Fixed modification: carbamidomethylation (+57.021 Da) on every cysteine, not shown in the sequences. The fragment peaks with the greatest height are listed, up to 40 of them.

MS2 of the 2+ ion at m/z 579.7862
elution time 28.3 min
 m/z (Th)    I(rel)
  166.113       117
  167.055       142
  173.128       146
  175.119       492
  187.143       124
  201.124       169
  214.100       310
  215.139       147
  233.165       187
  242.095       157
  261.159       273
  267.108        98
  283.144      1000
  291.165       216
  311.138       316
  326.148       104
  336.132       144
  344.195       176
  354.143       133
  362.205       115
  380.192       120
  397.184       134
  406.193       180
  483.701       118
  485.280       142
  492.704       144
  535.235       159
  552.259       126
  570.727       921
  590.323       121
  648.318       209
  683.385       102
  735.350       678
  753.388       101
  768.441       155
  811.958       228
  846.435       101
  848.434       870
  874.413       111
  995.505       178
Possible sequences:
- YFLSLEDGSK (high, 99%)
Calculated mass: 1157.5605 Da; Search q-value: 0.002; Observed mass: 1157.558 Da
Assignments: {"y3": 291.165, "y4": 406.193, "y5": 535.235, "y6": 648.318, "y7": 735.350, "y8": 848.434, "y9": 995.505, "b2": 311.138, "b6": 753.388, "a2": 283.144, "int LS-CO": 173.128, "int LS": 201.124, "int FL-CO": 233.165, "int FL": 261.159}

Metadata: The sample analysed here came from Nicotiana benthamiana. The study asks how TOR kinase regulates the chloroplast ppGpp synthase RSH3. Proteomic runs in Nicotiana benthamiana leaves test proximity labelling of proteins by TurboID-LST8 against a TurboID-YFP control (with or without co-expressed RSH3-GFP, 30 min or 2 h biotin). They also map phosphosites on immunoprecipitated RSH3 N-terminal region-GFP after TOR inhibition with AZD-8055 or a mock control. Recorded for this sample: material: leaf; treatment: AZD-8055 (TOR inhibitor); dose: 10 µM. Proteins were digested with trypsin. These are HCD spectra acquired on Q Exactive.